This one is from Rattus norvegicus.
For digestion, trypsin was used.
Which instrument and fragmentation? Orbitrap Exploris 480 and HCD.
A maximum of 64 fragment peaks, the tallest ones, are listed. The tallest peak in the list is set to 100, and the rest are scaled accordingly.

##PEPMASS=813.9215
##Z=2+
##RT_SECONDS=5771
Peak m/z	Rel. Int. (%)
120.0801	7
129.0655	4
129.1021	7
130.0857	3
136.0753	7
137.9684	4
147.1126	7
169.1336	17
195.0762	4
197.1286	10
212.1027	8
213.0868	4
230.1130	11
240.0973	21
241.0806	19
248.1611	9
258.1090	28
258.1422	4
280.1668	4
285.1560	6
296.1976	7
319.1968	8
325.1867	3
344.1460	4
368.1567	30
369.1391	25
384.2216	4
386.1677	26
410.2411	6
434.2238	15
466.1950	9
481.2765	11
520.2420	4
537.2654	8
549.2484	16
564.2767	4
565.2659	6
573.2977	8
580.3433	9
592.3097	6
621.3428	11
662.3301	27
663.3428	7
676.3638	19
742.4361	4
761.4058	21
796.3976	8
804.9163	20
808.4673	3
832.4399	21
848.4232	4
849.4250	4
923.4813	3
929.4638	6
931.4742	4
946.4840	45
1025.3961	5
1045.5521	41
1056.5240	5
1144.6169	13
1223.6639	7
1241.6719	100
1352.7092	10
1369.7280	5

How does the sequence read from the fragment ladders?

The precursor m/z of 813.9215 at charge 2+ translates to a neutral mass of 1625.828 Da.

y ladder (C-terminus first), start = water + proton (19.018):
y1 147.1126: +128.0948 = K
y2 248.1611: +101.0485 = T
y3 319.1968: +71.0357 = A
y4 434.2238: +115.0270 = D
y5 549.2484: +115.0246 = D
y6 662.3301: +113.0817 = L/I
y7 761.4058: +99.0757 = V
y8 832.4399: +71.0341 = A
y9 946.4840: +114.0441 = N
y10 1045.5521: +99.0681 = V
y11 1144.6169: +99.0648 = V
y12 1241.6719: +97.0550 = P
y13 1369.7280: +128.0561 = Q
The whole peptide (MH+) lies 257.11 above the last y ion, matching possibly A + W, or E + Q

Stepping through the b ions from the N-terminus, beginning from a proton (1.007):
b2 258.1090: +257.1017 = possibly A + W, or C(+57.02) + P, or E + Q
b3 386.1677: +128.0587 = Q

Combined: <257.1017>QPVVNAVLDDATK. These steps give only the mass of each gap. Leu and Ile weigh the same, so both are written L.

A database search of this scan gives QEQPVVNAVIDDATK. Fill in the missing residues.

- QE: calculated 257.101, observed 257.1017
Its calculated mass is 1625.826 Da, and the precursor gives 1625.828.

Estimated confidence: secure
Identified fragments: y1 = 147.1126, y2 = 248.1611, y3 = 319.1968, y4 = 434.2238, y5 = 549.2484, y6 = 662.3301, y7 = 761.4058, y8 = 832.4399, y9 = 946.4840, y10 = 1045.5521, y11 = 1144.6169, y12 = 1241.6719, y12^2 = 621.3428, y13 = 1369.7280, b2 = 258.1090, b3 = 386.1677, y1-H2O = 129.1021, y1-NH3 = 130.0857, y9-NH3 = 929.4638, y12-H2O = 1223.6639, y13-NH3 = 1352.7092, y13-H2O^2 = 676.3638, b2-H2O = 240.0973, b2-NH3 = 241.0806, b3-H2O = 368.1567, b3-NH3 = 369.1391, b4-NH3 = 466.1950, b5-H2O = 564.2767, b5-NH3 = 565.2659, b6-H2O = 663.3428, b8-H2O = 848.4232, a2 = 230.1130, precursor-H2O^2 = 804.9163, internal PV-CO = 169.1336, internal PV = 197.1286, internal VNA = 285.1560, internal PVV = 296.1976, internal QPV = 325.1867, internal IDD = 344.1460, internal VVNA = 384.2216, internal PVVN = 410.2411, internal PVVNA = 481.2765, internal PVVNAV = 580.3433, b8-H2O isotope = 849.4250